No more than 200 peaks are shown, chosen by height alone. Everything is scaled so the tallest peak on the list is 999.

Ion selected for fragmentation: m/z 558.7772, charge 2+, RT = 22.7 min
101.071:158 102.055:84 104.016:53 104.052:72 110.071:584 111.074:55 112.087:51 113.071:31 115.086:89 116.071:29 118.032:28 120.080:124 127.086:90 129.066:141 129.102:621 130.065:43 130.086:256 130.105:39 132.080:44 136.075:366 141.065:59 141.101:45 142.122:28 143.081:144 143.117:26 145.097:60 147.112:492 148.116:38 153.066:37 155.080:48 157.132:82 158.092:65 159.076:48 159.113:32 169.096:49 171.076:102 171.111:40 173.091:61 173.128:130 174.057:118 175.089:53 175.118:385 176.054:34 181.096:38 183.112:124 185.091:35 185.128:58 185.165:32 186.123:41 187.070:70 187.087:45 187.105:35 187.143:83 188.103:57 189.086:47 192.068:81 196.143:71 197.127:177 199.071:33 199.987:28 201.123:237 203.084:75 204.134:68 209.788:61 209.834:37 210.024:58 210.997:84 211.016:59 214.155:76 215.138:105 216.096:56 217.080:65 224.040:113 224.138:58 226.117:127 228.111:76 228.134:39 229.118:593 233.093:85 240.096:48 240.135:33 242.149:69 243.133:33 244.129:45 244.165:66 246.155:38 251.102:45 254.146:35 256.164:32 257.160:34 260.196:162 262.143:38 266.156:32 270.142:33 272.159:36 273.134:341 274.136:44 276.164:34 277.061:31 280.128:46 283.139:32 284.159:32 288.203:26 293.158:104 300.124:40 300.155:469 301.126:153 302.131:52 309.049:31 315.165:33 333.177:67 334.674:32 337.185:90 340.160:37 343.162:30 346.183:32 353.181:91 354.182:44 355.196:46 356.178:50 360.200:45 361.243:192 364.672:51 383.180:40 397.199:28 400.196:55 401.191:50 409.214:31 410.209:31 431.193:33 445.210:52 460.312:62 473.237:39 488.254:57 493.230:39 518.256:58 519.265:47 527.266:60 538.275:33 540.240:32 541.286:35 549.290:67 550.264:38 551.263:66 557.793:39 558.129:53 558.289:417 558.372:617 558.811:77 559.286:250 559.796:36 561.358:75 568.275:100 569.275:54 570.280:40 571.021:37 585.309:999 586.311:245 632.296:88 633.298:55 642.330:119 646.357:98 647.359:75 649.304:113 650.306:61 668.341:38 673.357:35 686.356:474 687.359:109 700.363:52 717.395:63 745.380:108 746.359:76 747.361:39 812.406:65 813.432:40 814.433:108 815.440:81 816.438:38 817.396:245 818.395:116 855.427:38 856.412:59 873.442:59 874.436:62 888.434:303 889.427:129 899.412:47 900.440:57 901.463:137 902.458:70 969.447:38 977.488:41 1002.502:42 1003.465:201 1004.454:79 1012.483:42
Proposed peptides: {"LDAMTPQNAR": "confident"}
PTMs: none; Formula: C45H77N15O16S; Monoisotopic mass: 1115.5393 Da; Precursor error: +0.5 ppm; Explained intensity: 28%; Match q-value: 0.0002; Observed mass: 1115.540 Da
Annotation:
175.118	y1
246.155	y2
360.200	y3
488.254	y4
585.309	y5
293.158	y5^2
686.356	y6
817.396	y7
888.434	y8
1003.465	y9
229.118	b2
300.155	b3
431.193	b4
158.092	y1-NH3
668.341	y6-H2O
334.674	y6-H2O^2
400.196	y7-H2O^2
493.230	y9-H2O^2
201.123	a2
272.159	a3
550.264	precursor-NH3^2
340.160	internal PQN
101.071	Imm-Q
104.052	Imm-M
112.087	Imm-R-NH3
586.311	y5 M+1
687.359	y6 M+1
818.395	y7 M+1
Looks chimeric with: QLQLNGQADK [z=2] - y1 147.112, b2 242.149, y3 333.177, y5 518.256, y6 632.296, y7 745.380, y8 873.442

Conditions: Enzyme: trypsin. Which instrument? Q Exactive HF.